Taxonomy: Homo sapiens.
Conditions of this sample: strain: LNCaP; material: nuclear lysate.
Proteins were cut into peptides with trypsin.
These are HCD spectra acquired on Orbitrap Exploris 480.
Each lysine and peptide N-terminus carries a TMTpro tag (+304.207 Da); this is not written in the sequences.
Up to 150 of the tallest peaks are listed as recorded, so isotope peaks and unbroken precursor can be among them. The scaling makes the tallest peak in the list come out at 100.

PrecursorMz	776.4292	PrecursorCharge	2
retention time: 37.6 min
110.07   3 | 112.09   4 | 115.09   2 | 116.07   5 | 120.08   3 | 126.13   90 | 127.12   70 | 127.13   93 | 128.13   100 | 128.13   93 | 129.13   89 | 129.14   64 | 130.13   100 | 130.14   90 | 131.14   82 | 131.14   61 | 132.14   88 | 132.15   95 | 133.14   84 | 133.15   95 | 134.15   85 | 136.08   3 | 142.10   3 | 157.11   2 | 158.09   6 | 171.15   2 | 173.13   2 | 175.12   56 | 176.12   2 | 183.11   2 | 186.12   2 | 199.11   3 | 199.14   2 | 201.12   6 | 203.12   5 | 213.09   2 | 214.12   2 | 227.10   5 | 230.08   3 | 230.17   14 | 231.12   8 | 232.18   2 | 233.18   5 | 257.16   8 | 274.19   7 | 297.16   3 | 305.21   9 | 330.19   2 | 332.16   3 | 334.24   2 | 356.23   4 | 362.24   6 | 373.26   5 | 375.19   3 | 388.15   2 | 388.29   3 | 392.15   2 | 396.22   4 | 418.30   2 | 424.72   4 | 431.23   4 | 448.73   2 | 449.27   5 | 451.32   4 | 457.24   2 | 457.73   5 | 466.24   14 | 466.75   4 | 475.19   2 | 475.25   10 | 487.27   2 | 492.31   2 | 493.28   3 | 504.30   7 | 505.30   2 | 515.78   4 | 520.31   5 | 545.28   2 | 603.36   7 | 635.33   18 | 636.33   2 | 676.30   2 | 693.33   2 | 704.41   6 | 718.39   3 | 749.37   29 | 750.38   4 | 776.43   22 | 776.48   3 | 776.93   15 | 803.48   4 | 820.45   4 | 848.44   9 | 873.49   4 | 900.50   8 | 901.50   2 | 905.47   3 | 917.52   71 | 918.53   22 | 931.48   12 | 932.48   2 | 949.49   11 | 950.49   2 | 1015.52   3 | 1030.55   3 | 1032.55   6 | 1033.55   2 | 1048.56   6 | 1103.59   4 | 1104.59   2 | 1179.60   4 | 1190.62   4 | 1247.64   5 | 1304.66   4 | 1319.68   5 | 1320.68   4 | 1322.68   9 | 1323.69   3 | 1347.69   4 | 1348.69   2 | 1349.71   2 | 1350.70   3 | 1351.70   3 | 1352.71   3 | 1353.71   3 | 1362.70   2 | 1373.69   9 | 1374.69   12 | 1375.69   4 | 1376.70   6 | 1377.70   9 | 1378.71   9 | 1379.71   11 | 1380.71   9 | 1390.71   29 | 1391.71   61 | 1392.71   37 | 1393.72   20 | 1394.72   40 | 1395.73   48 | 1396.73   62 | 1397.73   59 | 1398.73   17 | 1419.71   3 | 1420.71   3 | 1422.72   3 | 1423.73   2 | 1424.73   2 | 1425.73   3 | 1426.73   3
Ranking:
- GSADNVTVMVVR [0.99]
Calculated mass: 1550.8411 Da; Error: +1.8 ppm; From protein: Integrin-linked kinase-associated serine/threonine phosphatase 2C (ILKAP, Q9H0C8); Residues: 378-389; Measured neutral mass: 1550.844 Da; Stretches of unproven order: none
Annotated peaks:
ion	m/z
y1	175.12
y2	274.19
y3	373.26
y4	504.30
y5	603.36
y6	704.41
y7	803.48
y8	917.52
y9	1032.55
y10	1103.59
y11	1190.62
b1	362.24
b2	449.27
b3	520.31
b4	635.33
b5	749.37
b6	848.44
b7	949.49
b8	1048.56
b9	1179.60
y1-H2O	157.11
y1-NH3	158.09
y2-NH3	257.16
y3-NH3	356.23
y4-NH3	487.27
y8-NH3	900.50
y9-NH3	1015.52
b7-H2O	931.48
b8-H2O	1030.55
a1	334.24
a3	492.31
a6	820.45
p++	776.43
int(VMV)	330.19
int(TVM)	332.16
int(SADN)	388.15
int(VTVM)	431.23
imm. R-NH3	112.09
tag ion	305.21
tag reporter	126.13
tag reporter	127.12
tag reporter	127.13
tag reporter	128.13
tag reporter	128.13
tag reporter	129.13
tag reporter	129.14
tag reporter	130.13
tag reporter	130.14
tag reporter	131.14
tag reporter	131.14
tag reporter	132.14
tag reporter	132.15
tag reporter	133.14
tag reporter	133.15
tag reporter	134.15
y1 isotope	176.12
y4 isotope	505.30
b4 isotope	636.33
b5 isotope	750.38
p++ isotope	776.93
y8-NH3 isotope	901.50
y8 isotope	918.53
b7-H2O isotope	932.48
b7 isotope	950.49
y9 isotope	1033.55
y10 isotope	1104.59